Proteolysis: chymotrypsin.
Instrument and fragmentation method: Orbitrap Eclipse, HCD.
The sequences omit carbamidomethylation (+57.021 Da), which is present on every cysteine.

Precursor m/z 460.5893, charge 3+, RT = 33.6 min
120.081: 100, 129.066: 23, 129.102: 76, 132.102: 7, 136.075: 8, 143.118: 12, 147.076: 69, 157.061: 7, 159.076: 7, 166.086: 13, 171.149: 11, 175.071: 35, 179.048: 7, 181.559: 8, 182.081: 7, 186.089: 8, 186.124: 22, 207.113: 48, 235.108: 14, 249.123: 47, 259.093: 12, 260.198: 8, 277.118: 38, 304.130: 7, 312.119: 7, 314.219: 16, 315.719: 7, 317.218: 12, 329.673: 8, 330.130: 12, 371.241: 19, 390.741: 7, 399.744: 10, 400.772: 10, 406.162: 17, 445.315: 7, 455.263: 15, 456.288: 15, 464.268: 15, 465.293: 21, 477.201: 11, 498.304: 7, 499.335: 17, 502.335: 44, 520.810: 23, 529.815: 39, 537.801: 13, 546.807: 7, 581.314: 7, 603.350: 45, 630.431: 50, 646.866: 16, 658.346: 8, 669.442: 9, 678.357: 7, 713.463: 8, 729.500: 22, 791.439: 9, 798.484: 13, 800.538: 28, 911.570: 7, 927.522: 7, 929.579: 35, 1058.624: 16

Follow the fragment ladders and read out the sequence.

The precursor appears at m/z 460.5893 with charge 3+; its neutral mass is 1378.746 Da.

The y series goes from the C-terminus, and its starting value is water plus a proton (19.018):
y1 132.102: +113.084 = L/I
y2 260.198: +128.096 = K
y3 317.218: +57.020 = G
y4 445.315: +128.097 = K
y5 502.335: +57.020 = G
y6 630.431: +128.096 = K
y7 729.500: +99.069 = V
y8 800.538: +71.038 = A
y9 929.579: +129.041 = E
y10 1058.624: +129.045 = E
End of the y ladder to MH+: 321.13 = residues not identified by this step

The steps fix [321.13]EEAVKGKGKL, where a mass stands for residues that they leave open. L = Leu or Ile.

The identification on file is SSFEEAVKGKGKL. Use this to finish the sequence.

321.13: SSF, 321.132 by calculation
Its calculated mass is 1378.746 Da, and the precursor gives 1378.746.

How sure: 99%
Peaks accounted for: 132.102 = y1 +L, 260.198 = y2 +K, 317.218 = y3 +G, 445.315 = y4 +K, 502.335 = y5 +G, 630.431 = y6 +K, 315.719 = y6++, 729.500 = y7 +V, 800.538 = y8 +A, 400.772 = y8++, 929.579 = y9 +E, 465.293 = y9++, 1058.624 = y10 +E, 529.815 = y10++, 603.350 = y11++ +F, 646.866 = y12++ +S, 175.071 = b2 +SS, 911.570 = y9-H2O, 456.288 = y9-H2O++, 520.810 = y10-H2O++, 157.061 = b2-H2O, 304.130 = b3-H2O, 147.076 = a2, 186.124 = int. KG, 207.113 = int. SF-CO, 235.108 = int. SF, 249.123 = int. FE-CO, 259.093 = int. EE, 277.118 = int. FE, 312.119 = int. EEA-H2O, 314.219 = int. KGK, 330.130 = int. EEA, 371.241 = int. KGKG, 406.162 = int. FEE, 477.201 = int. FEEA, 120.081 = Imm-F